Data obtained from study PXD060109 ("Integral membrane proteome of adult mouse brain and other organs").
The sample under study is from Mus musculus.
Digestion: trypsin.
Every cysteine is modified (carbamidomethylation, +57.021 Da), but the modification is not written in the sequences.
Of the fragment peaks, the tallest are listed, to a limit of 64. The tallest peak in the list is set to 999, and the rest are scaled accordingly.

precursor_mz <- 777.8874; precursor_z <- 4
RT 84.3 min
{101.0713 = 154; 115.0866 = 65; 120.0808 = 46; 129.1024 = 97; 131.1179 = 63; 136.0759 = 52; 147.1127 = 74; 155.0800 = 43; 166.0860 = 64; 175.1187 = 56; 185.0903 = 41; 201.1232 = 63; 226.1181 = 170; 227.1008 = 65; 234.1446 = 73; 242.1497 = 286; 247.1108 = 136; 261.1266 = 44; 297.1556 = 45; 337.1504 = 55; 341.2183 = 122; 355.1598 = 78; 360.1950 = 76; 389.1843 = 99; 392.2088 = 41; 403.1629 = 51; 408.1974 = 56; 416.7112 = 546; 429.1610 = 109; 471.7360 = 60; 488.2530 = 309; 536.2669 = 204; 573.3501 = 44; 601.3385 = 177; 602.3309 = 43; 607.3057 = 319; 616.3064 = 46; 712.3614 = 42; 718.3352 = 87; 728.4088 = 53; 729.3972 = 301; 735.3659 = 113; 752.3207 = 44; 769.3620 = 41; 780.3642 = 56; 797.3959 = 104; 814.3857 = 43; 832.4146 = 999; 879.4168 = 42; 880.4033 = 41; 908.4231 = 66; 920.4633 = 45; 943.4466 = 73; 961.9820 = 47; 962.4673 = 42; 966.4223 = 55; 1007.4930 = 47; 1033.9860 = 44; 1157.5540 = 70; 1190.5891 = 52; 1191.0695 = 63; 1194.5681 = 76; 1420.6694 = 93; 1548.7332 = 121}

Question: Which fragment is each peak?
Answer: 147.11 [y1], 234.14 [y2], 536.27 [y6], 607.31 [y7], 735.37 [y8], 832.41 [y9], 416.71 [y9++], 242.15 [b2], 341.22 [b3], 488.25 [b4], 601.34 [b5], 729.40 [b6], 1157.55 [b10], 961.98 [b17++], 129.10 [y1-H2O], 718.34 [y8-NH3], 408.20 [y9-NH3++], 943.45 [y10-NH3], 471.74 [y10-H2O++], 155.08 [internal-GP], 185.09 [internal-PS], 226.12 [internal-QP], 227.10 [internal-PE], 247.11 [internal-VM(+15.99)], 261.13 [internal-M(+15.99)I], 297.16 [internal-PQA], 337.15 [internal-PEQ-H2O], 355.16 [internal-PEQ], 360.20 [internal-VM(+15.99)I], 389.18 [internal-M(+15.99)IQ], 429.16 [internal-PSED], 101.07 [immonium Q]

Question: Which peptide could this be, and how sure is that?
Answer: LQVM(+15.99)IQPSEDIVRPENGPEQPQAGSSASK (99%)

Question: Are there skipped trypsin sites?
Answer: None.

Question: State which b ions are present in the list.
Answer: b2, b3, b4, b5, b6, b10 and b17.